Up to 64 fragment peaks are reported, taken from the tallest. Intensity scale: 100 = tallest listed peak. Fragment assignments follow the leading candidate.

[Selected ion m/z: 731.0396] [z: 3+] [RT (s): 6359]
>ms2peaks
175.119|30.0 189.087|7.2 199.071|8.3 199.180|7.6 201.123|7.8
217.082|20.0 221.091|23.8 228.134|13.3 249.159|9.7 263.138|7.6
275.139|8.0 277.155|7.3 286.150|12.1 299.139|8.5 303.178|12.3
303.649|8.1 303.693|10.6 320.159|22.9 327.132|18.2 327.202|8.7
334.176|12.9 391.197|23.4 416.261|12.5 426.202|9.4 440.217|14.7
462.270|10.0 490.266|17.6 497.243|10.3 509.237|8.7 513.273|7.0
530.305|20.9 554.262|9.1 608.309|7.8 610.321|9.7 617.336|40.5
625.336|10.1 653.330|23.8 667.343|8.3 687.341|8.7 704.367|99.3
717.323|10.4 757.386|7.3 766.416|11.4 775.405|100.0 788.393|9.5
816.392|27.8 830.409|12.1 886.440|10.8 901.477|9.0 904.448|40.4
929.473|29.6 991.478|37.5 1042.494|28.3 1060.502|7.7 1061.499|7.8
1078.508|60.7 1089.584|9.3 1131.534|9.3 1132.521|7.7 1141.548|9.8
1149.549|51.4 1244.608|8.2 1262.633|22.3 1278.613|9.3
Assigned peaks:
175.12,y(1)
189.09,int SE-CO
199.07,int SE-H2O
217.08,int SE
221.09,b(2)
228.13,int NL
249.16,int YI-CO
263.14,int VY
277.16,int YI
286.15,y(2)-NH3
299.14,int YY-CO
303.18,y(2)
320.16,b(3)
327.13,int YY
327.20,int GVAV
334.18,int AVY
391.20,b(4)
416.26,y(3)
426.20,int VYY
440.22,int YYI
462.27,a(5)
490.27,b(5)
497.24,int AVYY
513.27,y(4)-NH3
530.31,y(4)
617.34,y(5)
625.34,a(6)
653.33,b(6)
687.34,y(6)-NH3
704.37,y(6)
775.41,y(7)
788.39,a(7)
816.39,b(7)
886.44,y(8)-H2O
901.48,a(8)
904.45,y(8)
929.47,b(8)
991.48,y(9)
1060.50,y(10)-H2O
1061.50,y(10)-H2O isotope
1078.51,y(10)
1131.53,y(11)-H2O
1132.52,y(11)-NH3
1149.55,y(11)
1262.63,y(12)
Possible identities: {"YGVAVYYIIASSEASSNLQR": 0.99}
PTMs: none; Molecular formula: C98H151N25O32; Monoisotopic mass: 2190.0957 Da; Share of listed intensity explained: 83%; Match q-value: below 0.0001; Source protein: Glutamyl-tRNA(Gln) amidotransferase subunit A (gatA, Q8DSG5); Observed mass: 2190.097 Da

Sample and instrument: Species: Streptococcus mutans serotype C. Conditions of this sample: material: cytoplasmic membrane; medium: Terleckyj defined medium; genotype: wild type. Proteins were proteolysed with trypsin. The experiment used Q Exactive HF as its mass spectrometer.